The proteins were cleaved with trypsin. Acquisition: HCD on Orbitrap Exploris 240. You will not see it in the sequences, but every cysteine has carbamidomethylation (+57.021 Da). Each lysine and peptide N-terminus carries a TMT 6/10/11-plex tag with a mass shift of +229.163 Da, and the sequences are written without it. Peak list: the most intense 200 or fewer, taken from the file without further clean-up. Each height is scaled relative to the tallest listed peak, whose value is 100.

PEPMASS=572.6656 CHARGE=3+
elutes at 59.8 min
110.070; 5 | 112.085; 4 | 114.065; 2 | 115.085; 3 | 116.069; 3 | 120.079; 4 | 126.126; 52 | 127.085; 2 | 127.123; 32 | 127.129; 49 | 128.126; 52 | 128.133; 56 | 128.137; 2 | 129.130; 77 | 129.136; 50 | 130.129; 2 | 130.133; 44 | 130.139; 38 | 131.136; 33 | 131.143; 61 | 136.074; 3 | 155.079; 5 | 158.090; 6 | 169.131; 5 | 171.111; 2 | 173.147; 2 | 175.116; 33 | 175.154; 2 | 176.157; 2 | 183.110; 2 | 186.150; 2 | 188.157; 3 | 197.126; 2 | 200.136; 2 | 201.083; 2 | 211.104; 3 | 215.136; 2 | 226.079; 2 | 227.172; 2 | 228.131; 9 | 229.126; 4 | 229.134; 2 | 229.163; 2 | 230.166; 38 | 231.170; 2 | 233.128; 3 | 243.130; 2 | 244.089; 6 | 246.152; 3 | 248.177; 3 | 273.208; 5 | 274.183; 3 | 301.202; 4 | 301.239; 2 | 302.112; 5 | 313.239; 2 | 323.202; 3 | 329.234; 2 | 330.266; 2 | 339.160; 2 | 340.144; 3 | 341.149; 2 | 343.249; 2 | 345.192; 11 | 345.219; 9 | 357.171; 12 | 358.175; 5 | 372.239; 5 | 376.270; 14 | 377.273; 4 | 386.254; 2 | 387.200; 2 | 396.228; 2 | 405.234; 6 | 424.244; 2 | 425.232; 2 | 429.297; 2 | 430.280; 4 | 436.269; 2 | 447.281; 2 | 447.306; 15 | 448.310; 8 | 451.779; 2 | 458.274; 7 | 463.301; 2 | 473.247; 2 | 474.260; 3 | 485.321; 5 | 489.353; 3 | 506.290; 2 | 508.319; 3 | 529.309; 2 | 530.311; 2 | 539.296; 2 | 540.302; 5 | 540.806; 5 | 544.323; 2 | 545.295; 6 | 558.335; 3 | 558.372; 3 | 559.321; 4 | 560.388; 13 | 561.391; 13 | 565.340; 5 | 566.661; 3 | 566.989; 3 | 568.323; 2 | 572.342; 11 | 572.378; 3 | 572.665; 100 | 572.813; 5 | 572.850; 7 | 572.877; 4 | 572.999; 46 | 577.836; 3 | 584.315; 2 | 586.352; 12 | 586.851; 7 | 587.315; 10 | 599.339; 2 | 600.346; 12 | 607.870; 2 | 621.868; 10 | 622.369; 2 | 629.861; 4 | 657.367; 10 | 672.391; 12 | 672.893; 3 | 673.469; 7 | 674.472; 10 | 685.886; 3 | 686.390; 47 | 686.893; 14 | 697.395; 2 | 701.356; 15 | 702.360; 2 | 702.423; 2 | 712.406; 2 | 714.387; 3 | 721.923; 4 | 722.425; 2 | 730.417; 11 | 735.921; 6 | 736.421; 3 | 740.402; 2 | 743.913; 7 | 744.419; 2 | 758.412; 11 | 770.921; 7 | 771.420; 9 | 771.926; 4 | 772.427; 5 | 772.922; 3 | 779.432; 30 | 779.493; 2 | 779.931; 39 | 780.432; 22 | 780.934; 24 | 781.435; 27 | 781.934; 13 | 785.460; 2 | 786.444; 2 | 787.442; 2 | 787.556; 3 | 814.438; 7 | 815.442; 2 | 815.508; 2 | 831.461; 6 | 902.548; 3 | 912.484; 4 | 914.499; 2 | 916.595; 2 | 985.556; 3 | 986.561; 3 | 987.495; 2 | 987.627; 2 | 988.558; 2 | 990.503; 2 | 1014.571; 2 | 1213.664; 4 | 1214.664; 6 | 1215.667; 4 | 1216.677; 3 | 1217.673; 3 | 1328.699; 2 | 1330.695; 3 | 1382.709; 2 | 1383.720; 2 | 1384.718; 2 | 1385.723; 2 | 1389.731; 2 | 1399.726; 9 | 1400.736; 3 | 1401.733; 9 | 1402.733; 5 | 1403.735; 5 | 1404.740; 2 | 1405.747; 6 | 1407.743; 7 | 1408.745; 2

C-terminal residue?
Arginine [R].

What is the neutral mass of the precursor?
1714.975 Da, i.e. (m/z − 1.00728) × 3.

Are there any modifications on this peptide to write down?
Modifications to report: none.

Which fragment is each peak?
175.116 y1
246.152 y2
345.219 y3
474.260 y4
545.295 y5
902.548 y6
451.779 y6 2+
508.319 y7 2+
565.340 y8 2+
629.861 y9 2+
345.192 b1
458.274 b2
587.315 b3
701.356 b4
814.438 b5
586.352 b6 2+
621.868 b7 2+
686.390 b8 2+
735.921 b9 2+
158.090 y1-NH3
229.126 y2-NH3
577.836 b6-NH3 2+
430.280 a2
559.321 a3
786.444 a5
566.661 precursor-H2O 3+
566.989 precursor-NH3 3+
572.665 precursor 3+
339.160 internal LEN-H2O
357.171 internal LEN
558.335 internal KAE
112.085 Imm-R-NH3
230.166 intact tag
126.126 reporter ion
127.123 reporter ion
127.129 reporter ion
128.126 reporter ion
128.133 reporter ion
128.137 reporter ion
129.130 reporter ion
129.136 reporter ion
130.129 reporter ion
130.133 reporter ion
130.139 reporter ion
131.136 reporter ion
131.143 reporter ion
231.170 intact tag M+1
358.175 internal LEN M+1
586.851 b6 2+ M+1
622.369 b7 2+ M+1
686.893 b8 2+ M+1
702.360 b4 M+1
736.421 b9 2+ M+1
787.442 a5 M+1
815.442 b5 M+1

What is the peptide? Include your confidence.
DLENLKAEVAR
Estimated probability: 0.99

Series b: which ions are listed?
b1, b2, b3, b4, b5, b6, b7, b8 and b9.

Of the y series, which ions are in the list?
y1, y2, y3, y4, y5, y6, y7, y8 and y9.

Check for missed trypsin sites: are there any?
1 in total, after K6.